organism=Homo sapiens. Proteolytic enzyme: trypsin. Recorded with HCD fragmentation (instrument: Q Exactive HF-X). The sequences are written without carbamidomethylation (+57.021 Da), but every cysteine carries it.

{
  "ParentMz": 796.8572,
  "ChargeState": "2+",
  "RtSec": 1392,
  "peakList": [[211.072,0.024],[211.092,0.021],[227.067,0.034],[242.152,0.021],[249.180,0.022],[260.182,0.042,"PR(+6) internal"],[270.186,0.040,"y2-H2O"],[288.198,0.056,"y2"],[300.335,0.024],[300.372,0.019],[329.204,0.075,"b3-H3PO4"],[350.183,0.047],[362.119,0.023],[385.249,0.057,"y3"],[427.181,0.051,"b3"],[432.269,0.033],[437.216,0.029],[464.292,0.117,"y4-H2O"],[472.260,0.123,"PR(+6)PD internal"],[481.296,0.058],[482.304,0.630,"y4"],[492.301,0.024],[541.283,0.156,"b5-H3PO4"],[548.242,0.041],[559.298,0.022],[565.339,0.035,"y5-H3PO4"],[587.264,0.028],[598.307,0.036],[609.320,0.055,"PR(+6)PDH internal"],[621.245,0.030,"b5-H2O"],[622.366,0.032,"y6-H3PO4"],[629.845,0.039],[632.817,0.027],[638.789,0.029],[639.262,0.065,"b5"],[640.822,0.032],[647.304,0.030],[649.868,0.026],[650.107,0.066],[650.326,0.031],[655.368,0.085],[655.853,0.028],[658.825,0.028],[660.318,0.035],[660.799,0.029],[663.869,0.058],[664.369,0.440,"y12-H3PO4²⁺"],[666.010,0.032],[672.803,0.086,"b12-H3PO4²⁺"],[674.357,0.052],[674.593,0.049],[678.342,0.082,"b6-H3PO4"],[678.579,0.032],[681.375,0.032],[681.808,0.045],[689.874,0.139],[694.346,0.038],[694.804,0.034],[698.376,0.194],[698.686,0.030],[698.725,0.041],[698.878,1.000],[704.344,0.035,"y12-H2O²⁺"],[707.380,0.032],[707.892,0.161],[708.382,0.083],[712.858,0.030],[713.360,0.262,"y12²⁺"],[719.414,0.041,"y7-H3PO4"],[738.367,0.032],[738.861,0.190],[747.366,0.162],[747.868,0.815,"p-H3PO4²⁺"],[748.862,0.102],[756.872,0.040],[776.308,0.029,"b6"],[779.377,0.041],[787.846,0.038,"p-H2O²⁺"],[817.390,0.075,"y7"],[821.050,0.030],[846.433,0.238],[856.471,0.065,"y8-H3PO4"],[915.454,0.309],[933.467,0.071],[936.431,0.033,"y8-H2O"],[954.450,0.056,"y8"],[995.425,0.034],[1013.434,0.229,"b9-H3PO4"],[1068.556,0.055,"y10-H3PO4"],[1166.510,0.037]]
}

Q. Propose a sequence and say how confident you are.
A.
1. S(ph)PR(+6)PDHPGT(ph)PPHK(+4), 0.99

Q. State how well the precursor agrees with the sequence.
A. With a calculated m/z of 796.8544, the error comes to +3.5 ppm.